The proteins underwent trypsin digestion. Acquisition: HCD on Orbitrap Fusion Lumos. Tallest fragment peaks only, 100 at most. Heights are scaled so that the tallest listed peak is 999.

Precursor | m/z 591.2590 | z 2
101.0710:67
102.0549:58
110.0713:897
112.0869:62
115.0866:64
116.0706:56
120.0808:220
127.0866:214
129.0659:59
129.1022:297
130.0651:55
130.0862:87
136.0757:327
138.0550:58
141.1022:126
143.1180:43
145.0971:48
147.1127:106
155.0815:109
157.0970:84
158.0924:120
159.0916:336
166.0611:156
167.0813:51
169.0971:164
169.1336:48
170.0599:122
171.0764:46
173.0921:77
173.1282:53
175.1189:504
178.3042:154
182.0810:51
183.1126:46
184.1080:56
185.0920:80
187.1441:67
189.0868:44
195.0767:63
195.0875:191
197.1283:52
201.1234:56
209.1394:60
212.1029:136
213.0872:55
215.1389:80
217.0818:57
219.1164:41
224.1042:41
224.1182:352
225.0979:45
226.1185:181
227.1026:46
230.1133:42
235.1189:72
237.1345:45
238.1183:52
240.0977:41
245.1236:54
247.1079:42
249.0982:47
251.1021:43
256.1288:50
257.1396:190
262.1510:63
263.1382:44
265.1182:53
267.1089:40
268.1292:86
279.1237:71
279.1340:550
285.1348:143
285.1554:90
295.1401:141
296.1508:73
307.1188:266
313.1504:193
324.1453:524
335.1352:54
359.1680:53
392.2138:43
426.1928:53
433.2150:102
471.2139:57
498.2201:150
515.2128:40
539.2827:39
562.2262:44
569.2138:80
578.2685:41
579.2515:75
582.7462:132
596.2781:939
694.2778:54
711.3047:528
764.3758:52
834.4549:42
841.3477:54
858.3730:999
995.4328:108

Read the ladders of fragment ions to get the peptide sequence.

Precursor m/z = 591.2590, charge = 2+, neutral mass = 1180.503 Da.

y series read C-terminus first; origin at water plus a proton (19.018):
y1 175.1189: +156.1011 = R
y2 262.1510: +87.0321 = S
y4 433.2150: +171.0640 = a mass that would fit G + N
y5 596.2781: +163.0631 = Y
y6 711.3047: +115.0266 = D
y7 858.3730: +147.0683 = F
y8 995.4328: +137.0598 = H
Going from the last y ion to the whole peptide (MH+): 186.08 = W

Reading the b ions from the N-terminus, with a proton (1.007) as the start:
b2 324.1453: +323.1380 = a mass that would fit H + W
b3 471.2139: +147.0686 = F

That gives WHFDY<gap 171.0640>SR; these steps do not settle the rest.

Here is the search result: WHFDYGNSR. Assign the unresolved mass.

171.0640 Da is GN, whose residues add up to 171.064.
Total: 1180.505 Da calculated, 1180.503 Da from the precursor.

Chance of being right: 0.99
Marked peaks:
110.07 → immonium H
112.09 → immonium R-NH3
120.08 → immonium F
136.08 → immonium Y
158.09 → y1-NH3
159.09 → immonium W
175.12 → y1
245.12 → y2-NH3
257.14 → int(HF-CO)
262.15 → y2
285.13 → int(HF)
296.15 → a2
324.15 → b2
335.14 → int(YGN)
359.17 → y3-NH3
433.22 → y4
471.21 → b3
498.22 → y8^2+
578.27 → y5-H2O
579.25 → y5-NH3
582.75 → precursor-NH3^2+
596.28 → y5
694.28 → y6-NH3
711.30 → y6
841.35 → y7-NH3
858.37 → y7
995.43 → y8